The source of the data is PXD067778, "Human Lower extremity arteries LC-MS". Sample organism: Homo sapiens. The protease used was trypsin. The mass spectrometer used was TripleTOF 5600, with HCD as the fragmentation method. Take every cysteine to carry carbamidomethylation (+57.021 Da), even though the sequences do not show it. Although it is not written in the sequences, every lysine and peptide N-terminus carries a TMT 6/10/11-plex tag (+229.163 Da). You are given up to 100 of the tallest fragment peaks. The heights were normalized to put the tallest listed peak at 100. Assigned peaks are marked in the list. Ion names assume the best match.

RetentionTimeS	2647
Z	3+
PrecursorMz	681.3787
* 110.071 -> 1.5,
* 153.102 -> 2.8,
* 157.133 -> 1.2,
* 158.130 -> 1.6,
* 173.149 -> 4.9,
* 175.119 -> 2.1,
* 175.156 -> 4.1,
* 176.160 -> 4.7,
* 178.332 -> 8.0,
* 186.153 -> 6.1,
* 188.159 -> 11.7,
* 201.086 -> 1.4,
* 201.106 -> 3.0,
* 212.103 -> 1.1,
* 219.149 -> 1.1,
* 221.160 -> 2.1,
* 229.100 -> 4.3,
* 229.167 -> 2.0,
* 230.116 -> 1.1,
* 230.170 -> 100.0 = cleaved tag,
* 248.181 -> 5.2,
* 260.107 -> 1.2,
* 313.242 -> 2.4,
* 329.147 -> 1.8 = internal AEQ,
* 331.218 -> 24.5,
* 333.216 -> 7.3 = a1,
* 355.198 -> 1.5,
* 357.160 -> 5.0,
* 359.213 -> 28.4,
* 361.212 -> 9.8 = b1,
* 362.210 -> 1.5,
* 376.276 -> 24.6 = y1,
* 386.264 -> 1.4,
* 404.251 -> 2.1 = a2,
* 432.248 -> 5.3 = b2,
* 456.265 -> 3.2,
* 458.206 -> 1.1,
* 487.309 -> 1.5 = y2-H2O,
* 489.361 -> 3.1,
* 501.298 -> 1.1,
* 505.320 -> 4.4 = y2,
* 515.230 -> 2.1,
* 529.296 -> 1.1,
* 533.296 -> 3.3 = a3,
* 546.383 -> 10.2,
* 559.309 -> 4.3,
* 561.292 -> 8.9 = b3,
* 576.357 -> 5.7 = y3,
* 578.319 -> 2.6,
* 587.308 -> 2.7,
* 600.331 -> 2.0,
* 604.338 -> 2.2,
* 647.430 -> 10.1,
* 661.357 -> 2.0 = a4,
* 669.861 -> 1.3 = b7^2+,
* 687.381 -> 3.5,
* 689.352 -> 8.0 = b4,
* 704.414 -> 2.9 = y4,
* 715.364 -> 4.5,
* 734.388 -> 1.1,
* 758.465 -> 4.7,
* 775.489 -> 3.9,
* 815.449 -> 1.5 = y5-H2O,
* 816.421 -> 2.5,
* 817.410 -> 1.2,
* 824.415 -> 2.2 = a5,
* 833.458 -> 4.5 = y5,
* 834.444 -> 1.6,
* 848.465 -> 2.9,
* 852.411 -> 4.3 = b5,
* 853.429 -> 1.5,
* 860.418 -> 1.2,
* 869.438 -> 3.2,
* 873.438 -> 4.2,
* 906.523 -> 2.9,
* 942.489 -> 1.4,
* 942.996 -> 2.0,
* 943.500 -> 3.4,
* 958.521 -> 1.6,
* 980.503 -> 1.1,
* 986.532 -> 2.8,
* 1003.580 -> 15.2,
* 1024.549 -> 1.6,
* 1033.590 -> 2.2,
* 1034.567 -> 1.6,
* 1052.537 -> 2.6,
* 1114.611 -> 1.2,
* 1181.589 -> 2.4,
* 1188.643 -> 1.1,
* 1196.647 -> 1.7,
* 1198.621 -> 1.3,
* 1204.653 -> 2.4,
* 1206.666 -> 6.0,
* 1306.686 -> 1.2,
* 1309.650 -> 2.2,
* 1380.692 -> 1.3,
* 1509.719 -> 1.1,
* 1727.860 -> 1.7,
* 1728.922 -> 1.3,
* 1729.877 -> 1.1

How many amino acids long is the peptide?
Residues: 11.

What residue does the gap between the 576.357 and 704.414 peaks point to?
For a gap of 128.057, the match is glutamine (Q), with residue mass 128.059.

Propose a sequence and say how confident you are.
MAEQYKEQAEK
Estimated confidence: firm, 99%